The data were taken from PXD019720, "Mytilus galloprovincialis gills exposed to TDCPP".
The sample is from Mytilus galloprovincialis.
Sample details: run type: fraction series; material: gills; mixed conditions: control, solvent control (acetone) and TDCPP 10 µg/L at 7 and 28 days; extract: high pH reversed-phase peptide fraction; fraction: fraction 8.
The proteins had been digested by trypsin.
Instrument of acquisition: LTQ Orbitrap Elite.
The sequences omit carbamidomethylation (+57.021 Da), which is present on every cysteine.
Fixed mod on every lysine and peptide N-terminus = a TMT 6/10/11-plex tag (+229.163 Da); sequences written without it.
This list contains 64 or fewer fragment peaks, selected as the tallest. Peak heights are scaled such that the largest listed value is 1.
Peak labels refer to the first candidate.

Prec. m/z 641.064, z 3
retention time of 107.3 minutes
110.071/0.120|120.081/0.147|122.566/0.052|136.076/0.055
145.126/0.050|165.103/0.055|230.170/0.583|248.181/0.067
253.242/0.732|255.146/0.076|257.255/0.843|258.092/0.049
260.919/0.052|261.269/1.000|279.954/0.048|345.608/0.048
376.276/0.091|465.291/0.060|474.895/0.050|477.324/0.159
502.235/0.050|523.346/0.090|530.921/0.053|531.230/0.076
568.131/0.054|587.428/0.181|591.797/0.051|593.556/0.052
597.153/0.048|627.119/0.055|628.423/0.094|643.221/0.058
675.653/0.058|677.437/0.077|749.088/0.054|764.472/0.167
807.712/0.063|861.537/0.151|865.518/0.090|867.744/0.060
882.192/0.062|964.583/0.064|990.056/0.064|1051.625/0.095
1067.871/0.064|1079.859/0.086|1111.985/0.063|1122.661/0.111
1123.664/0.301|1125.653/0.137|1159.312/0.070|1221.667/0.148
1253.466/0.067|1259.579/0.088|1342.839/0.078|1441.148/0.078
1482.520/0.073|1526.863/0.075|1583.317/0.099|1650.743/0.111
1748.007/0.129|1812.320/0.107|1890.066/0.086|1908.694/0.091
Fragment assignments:
376.276,y1
477.324,y2
677.437,y4
764.472,y5
865.518,y6
964.583,y7
1221.667,y9
587.428,b1
230.170,intact tag
Top hit: KIPCVTSSLTK, good, 90%
Formula: C77[13C]12H156N17[15N]3O23S
Matched intensity: 19%
Cleavages seen: 8 of 10
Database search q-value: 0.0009
Protein's organism: Mytilus galloprovincialis
Neutral mass: 1920.170 Da
Residues whose order the peaks leave open: P3-C4, S8-L9